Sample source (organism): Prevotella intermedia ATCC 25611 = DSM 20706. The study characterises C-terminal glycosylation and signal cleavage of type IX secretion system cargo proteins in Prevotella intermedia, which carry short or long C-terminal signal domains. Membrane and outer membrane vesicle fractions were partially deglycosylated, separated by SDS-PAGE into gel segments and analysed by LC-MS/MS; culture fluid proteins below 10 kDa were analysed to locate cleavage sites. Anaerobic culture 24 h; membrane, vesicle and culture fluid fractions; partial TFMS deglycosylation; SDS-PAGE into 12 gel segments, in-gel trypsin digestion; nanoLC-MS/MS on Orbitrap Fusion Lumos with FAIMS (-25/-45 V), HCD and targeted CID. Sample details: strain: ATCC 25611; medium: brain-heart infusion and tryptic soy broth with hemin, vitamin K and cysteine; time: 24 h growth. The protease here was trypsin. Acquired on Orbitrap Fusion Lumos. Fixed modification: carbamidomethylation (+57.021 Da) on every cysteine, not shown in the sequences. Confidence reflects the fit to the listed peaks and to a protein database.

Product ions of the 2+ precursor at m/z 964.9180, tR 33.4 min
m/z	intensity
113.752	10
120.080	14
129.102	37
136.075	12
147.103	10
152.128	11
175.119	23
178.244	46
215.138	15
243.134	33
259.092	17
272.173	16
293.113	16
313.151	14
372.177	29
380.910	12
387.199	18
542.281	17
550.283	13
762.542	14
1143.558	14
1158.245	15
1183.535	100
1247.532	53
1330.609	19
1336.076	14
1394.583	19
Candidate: IEEYFPSQSM[+15.9949]EANPDR
Chance of being right: 90%
Mods: oxidation on M10; Monoisotopic mass: 1927.8258 Da; Source protein: Phosphoribosylformylglycinamidine synthase (purL, A0A2G8IAN7); Protein positions: 78-93; Observed mass: 1927.821 Da
What each peak is:
120.080  F immonium
136.075  Y immonium
175.119  y1
215.138  a2
243.134  b2
313.151  int(PSQ)
372.177  b3
387.199  y3
1183.535  y11-CH4SO
1247.532  y11
1330.609  y12-CH4SO